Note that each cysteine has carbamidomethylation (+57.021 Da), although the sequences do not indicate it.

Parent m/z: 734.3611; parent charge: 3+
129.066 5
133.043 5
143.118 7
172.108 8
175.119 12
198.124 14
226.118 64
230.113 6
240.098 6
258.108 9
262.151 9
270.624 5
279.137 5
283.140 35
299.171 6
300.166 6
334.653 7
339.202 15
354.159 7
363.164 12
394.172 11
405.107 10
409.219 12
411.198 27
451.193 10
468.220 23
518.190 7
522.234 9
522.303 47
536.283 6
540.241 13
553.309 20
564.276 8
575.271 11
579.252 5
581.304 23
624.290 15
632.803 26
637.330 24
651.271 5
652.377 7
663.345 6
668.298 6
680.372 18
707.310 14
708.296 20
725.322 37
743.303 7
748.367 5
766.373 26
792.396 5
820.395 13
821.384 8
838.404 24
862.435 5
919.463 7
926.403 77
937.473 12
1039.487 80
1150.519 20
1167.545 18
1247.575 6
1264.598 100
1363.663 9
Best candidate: QEPGQQGIVPQLCEDLFSR
Chance of being right: 99%
Modified residues: only the fixed ones; Calculated monoisotopic mass: 2200.0583 Da; Error: +1.5 ppm; Cleavages seen: 15 of 18; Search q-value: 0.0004; Protein's organism: Homo sapiens; Measured neutral mass: 2200.061 Da
Marked peaks:
| m/z | ion |
|---|---|
| 133.04 | imm C(cam) |
| 175.12 | y1 |
| 198.12 | int PQ-CO |
| 226.12 | int PQ |
| 230.11 | a2 |
| 240.10 | b2-H2O |
| 258.11 | b2 |
| 262.15 | y2 |
| 283.14 | int PGQ |
| 299.17 | int QGI |
| 339.20 | int PQL |
| 394.17 | b4-H2O |
| 405.11 | int CED |
| 409.22 | y3 |
| 411.20 | int PGQQ |
| 468.22 | int PGQQG |
| 518.19 | int LCED |
| 522.23 | b5-H2O |
| 522.30 | y4 |
| 540.24 | b5 |
| 575.27 | y9-H2O^2 |
| 581.30 | int PGQQGI |
| 624.29 | y10-NH3^2 |
| 632.80 | y10^2 |
| 637.33 | y5 |
| 651.27 | b6-NH3 |
| 668.30 | b6 |
| 707.31 | b7-H2O |
| 708.30 | b7-NH3 |
| 725.32 | b7 |
| 743.30 | int PQLCED |
| 748.37 | y6-H2O |
| 766.37 | y6 |
| 820.40 | b8-H2O |
| 821.38 | b8-NH3 |
| 838.40 | b8 |
| 919.46 | b9-H2O |
| 926.40 | y7 |
| 937.47 | b9 |
| 1039.49 | y8 |
| 1150.52 | y9-NH3 |
| 1167.55 | y9 |
| 1247.58 | y10-NH3 |
| 1264.60 | y10 |
| 1363.66 | y11 |

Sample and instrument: Peptides were generated by digestion with trypsin. Note that the instrument was Orbitrap Fusion.